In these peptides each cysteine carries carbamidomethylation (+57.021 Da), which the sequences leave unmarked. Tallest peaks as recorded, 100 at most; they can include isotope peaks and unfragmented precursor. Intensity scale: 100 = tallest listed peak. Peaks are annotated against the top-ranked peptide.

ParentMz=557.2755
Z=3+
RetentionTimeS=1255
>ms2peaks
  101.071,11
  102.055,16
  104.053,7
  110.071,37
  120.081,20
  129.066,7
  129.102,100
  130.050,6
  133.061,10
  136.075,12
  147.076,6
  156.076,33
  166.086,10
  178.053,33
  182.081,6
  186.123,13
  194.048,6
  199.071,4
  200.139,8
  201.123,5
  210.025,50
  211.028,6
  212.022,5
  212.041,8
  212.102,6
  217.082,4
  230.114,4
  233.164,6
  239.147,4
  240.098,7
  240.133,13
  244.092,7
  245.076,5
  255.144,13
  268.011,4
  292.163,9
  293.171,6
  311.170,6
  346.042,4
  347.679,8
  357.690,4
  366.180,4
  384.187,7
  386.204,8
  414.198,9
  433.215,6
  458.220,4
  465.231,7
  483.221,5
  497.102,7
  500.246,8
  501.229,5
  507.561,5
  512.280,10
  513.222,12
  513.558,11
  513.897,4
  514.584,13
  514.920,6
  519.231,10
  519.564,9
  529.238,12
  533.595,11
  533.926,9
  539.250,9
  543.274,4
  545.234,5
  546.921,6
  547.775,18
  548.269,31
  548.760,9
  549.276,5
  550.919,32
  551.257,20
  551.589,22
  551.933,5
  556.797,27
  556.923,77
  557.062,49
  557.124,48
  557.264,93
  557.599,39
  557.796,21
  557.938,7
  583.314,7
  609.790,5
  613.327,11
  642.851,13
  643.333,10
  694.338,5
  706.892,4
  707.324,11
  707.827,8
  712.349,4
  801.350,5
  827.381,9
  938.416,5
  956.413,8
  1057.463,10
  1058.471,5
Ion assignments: 156.076 (y1) | 255.144 (y2) | 384.187 (y3) | 512.280 (y4) | 583.314 (y5) | 292.163 (y5^2) | 712.349 (y6) | 827.381 (y7) | 414.198 (y7^2) | 956.413 (y8) | 1057.463 (y9) | 529.238 (y9^2) | 707.324 (y12^2) | 514.584 (y13^3) | 533.595 (y14^3) | 129.066 (b2) | 386.204 (b4) | 500.246 (b5) | 613.327 (b6) | 357.690 (b7^2) | 366.180 (y3-H2O) | 694.338 (y6-H2O) | 347.679 (y6-H2O^2) | 938.416 (y8-H2O) | 239.147 (b3-H2O) | 240.133 (b3-NH3) | 120.081 (b3-H2O^2) | 483.221 (b5-NH3) | 101.071 (a2) | 458.220 (int ENIT) | 102.055 (imm E) | 110.071 (imm H) | 514.920 (y13^3+i) | 533.926 (y14^3+i) | 707.827 (y12^2+i) | 1058.471 (y9+i)
Matches:
#1 AGKENITEDEAKEVH (probable, 90%)
Elemental formula: C69H112N20O28
Error: +5.5 ppm
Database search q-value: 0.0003
Protein's organism: Homo sapiens
Precursor neutral mass: 1668.805 Da
Cleavage: one end was not made by the enzyme
Stretches of unproven order: none

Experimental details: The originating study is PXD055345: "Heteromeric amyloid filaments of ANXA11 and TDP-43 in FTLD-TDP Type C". Sample: Homo sapiens. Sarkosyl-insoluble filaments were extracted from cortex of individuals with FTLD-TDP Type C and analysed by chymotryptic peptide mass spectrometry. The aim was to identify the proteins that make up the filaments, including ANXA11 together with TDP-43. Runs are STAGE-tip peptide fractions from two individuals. Digestion enzyme: chymotrypsin. MS2 spectra: HCD, acquired on Q Exactive Plus.